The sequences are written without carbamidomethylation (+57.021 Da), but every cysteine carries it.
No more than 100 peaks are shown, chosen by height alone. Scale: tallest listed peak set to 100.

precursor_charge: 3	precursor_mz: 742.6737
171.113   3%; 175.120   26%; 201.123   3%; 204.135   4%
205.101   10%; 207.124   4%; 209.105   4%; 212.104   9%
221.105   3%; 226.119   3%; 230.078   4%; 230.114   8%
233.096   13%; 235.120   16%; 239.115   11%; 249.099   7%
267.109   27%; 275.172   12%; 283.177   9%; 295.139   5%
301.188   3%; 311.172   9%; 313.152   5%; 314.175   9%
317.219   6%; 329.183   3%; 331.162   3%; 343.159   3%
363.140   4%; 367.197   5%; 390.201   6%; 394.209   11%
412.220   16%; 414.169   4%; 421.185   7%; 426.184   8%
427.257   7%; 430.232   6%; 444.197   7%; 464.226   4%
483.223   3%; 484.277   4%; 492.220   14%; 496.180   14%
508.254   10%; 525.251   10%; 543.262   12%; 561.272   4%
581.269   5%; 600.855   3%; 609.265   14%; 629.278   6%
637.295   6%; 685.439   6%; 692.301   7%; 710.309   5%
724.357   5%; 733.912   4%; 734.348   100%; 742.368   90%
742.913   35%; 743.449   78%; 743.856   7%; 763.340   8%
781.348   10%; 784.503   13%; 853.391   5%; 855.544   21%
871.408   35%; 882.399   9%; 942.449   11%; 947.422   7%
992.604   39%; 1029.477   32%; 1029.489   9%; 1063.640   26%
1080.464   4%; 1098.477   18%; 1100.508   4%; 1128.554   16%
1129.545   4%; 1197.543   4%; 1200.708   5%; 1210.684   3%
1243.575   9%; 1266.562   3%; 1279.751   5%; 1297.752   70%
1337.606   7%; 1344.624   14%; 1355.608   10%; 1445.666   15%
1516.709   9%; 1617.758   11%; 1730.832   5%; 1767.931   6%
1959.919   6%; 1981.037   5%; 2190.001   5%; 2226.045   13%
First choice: HENDITATTDVSAHPEFADR [99%]
Modifications: none
Elemental formula: C93H140N28O36
Monoisotopic mass: 2224.9985 Da
Explained intensity: 42%
Cleavages seen: 15 of 19
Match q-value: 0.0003
From protein: glycerophosphodiester phosphodiesterase (glpQ3, A0ABY3ZBL2)
Neutral mass: 2224.999 Da
Stretches of unproven order: H1-E2, N3-D4, F17-D19
Marked peaks:
734.348,y6
871.408,y7
1029.477,y9
267.109,b2
175.120,y1
1098.477,b10
235.120,HP internal
1128.554,y10
1445.666,y13
496.180,b4
609.265,b5
1344.624,y12
942.449,y8
239.115,a2
1617.758,y15
781.348,b7
508.254,y4
1355.608,b13
882.399,b8
1243.575,y11
1516.709,y14
763.340,b7-H2O
249.099,b2-H2O
1337.606,b13-H2O
692.301,b6-H2O
637.295,y5
1959.919,y18
710.309,b6
853.391,y7-H2O
581.269,a5
1730.832,y16
209.105,AH internal
207.124,HP-CO internal
363.140,b3-H2O
1197.543,b11
230.078,ND internal
1080.464,b10-H2O
483.223,b9-H2O^2
1266.562,b12-H2O

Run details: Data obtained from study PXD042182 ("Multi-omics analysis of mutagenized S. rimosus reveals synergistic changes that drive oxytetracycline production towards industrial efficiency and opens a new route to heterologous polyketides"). The sample derives from Streptomyces rimosus subsp. rimosus. Recorded for this sample: material: cells. Digestion: trypsin. Data were collected on Q Exactive HF. The software merged each recognised isotope cluster into one peak at charge 1.